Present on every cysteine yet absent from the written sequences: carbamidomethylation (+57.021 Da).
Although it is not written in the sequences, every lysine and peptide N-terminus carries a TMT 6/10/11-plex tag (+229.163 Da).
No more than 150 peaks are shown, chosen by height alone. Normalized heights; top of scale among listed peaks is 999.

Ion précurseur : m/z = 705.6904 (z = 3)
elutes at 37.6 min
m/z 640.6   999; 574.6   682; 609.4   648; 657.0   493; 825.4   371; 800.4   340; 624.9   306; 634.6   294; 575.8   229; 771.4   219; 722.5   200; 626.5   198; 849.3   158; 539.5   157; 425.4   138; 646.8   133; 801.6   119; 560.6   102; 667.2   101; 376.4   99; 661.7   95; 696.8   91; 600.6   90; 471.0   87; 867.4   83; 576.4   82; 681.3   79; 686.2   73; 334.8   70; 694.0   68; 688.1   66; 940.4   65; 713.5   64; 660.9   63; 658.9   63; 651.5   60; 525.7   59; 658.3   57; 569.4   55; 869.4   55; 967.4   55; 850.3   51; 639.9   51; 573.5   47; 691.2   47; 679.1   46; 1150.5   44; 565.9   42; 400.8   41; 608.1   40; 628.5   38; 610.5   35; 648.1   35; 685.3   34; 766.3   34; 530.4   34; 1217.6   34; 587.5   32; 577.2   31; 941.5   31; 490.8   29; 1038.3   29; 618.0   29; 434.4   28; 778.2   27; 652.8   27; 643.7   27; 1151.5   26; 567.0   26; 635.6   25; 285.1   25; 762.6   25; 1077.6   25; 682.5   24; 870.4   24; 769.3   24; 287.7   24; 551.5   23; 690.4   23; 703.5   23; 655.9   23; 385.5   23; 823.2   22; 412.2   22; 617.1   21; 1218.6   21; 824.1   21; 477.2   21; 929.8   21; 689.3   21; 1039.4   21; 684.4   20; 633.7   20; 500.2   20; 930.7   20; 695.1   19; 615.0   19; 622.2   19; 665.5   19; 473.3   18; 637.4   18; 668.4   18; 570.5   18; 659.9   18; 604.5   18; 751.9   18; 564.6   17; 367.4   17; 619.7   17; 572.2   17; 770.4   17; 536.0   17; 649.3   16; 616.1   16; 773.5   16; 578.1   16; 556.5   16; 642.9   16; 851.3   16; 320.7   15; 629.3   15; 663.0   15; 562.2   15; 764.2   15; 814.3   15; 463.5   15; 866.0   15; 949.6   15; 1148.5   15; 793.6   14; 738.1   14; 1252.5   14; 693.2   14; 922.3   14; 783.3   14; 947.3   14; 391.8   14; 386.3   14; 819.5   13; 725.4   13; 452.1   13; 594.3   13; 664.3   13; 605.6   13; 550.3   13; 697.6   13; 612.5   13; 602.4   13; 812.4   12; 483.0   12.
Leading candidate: RNS(ph)VTPLAS(ph)PEPTK - 98%
Monoisotopic mass: 2114.0580 Da | Explained intensity: 37% | Source protein: 6-phosphofructo-2-kinase/fructose-2,6-bisphosphatase 3 (PFKFB3, Q16875) | Organism: Homo sapiens | Precursor neutral mass: 2114.049 Da
What each peak is: y1 376.4, b5-18^2 425.4, y7-98^2 471.0, y2 477.2, b2 500.2, b7^2 539.5, b8^2 or y3 574.6, y8^2 576.4, b9-98^2 609.4, y9^2 624.9, y10-98^2 626.5, b3 667.2, y4 703.5, b11-98^2 722.5, b4 766.3, y5 800.4, y5 M+1 801.6, b5-18 849.3, b5 867.4, y6-98 869.4, y6 967.4, b7 1077.6, b9-98 1217.6, b9-98 M+1 1218.6

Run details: The biological material was derived from Homo sapiens. The sample: strain: HEK293T; material: cells; extract: phosphopeptide enrichment (Fe-NTA); fraction: 4. Enzymatic digestion was performed using trypsin. MS2 spectra: CID, acquired on Orbitrap Fusion Lumos. Fragment masses are of low resolution, good to about 0.5 m/z.